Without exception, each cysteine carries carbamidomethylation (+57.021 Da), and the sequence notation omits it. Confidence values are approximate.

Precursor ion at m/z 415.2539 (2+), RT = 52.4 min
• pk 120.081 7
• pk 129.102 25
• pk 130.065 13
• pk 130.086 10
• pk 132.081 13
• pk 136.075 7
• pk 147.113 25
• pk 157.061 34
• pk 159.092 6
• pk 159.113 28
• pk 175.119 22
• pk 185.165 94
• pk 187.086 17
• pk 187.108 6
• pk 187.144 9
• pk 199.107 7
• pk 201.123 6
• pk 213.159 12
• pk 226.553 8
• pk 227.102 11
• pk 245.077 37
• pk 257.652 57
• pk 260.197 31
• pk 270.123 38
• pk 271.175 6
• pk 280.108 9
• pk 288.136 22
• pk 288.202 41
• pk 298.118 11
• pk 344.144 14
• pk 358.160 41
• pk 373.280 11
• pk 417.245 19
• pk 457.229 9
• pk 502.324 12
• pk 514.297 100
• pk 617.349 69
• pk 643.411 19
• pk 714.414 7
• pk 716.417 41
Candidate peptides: {"LVDELLK": "very strong, 99%"}
Modified residues: none
Monoisotopic mass: 828.4957 Da
Intensity explained: 41%
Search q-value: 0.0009
Species: Fervidobacterium pennivorans
Peak identities:
m/z 129.102: y1-H2O
m/z 130.086: y1-NH3
m/z 147.113: y1
m/z 185.165: a2
m/z 213.159: b2
m/z 260.197: y2
m/z 344.144: int. VDE
m/z 358.160: int. DEL
m/z 373.280: y3
m/z 457.229: b4
m/z 502.324: y4
m/z 617.349: y5
m/z 716.417: y6

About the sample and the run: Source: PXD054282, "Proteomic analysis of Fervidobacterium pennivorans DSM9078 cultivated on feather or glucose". Sample species: Fervidobacterium pennivorans DSM 9078. Proteins were extracted by bead-beating, briefly run into SDS-PAGE as a single band, alkylated and digested with trypsin. Peptides were analysed on an Orbitrap Exploris 480 in data-dependent mode and quantified by spectral counting. Sample conditions: strain: DSM 9078; genome: CP003260. Digestion of the proteins employed trypsin. The data come from Orbitrap Exploris 480.